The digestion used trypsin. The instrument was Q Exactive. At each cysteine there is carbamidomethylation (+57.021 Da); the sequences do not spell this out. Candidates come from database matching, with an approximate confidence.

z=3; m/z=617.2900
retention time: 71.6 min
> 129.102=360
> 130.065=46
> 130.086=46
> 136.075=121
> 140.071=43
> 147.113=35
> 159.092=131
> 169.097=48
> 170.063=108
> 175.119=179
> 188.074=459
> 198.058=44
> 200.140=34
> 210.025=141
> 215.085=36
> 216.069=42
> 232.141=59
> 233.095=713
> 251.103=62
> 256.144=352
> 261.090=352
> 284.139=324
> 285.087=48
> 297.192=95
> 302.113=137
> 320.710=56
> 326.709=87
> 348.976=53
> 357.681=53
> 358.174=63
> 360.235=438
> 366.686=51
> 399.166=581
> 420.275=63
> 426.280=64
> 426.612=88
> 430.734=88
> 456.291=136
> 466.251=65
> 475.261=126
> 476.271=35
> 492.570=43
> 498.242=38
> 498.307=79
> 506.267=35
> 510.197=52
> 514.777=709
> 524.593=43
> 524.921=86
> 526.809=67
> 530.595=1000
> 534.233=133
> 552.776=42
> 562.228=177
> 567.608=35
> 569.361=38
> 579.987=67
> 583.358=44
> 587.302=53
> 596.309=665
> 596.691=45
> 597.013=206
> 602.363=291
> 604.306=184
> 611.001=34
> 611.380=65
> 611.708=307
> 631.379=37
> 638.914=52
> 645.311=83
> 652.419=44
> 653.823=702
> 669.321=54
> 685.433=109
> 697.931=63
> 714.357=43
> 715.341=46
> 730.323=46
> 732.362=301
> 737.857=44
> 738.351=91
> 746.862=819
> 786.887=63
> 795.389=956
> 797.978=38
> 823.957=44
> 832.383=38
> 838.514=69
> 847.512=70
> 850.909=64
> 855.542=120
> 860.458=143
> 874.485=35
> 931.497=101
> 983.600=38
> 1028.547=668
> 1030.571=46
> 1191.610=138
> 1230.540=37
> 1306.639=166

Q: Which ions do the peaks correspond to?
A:
175.119 → y1 +R
232.141 → y2 +G
360.235 → y3 +K
475.261 → y4 +D
604.306 → y5 +E
732.362 → y6 +Q
366.686 → y6(2+)
860.458 → y7 +K
430.734 → y7(2+)
931.497 → y8 +A
466.251 → y8(2+)
1028.547 → y9 +P
514.777 → y9(2+)
1191.610 → y10 +Y
596.309 → y10(2+)
1306.639 → y11 +D
653.823 → y11(2+)
746.862 → y12(2+) +W
498.242 → y12(3+)
795.389 → y13(2+) +P
530.595 → y13(3+)
261.090 → b2 +ME
714.357 → y6-H2O
715.341 → y6-NH3
357.681 → y6-H2O(2+)
358.174 → y6-NH3(2+)
506.267 → y9-NH3(2+)
587.302 → y10-H2O(2+)
645.311 → y11-NH3(2+)
737.857 → y12-H2O(2+)
738.351 → y12-NH3(2+)
850.909 → y14-H2O(2+)
233.095 → a2
169.097 → internal-PA
200.140 → internal-AK
256.144 → internal-PW-CO
284.139 → internal-PW
297.192 → internal-PAK
302.113 → internal-WD
399.166 → internal-PWD
562.228 → internal-PWDY
669.321 → internal-PAKQED
730.323 → internal-PWDYPA
136.075 → Imm-Y
159.092 → Imm-W

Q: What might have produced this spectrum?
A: MEPWDYPAKQEDKGR, 99%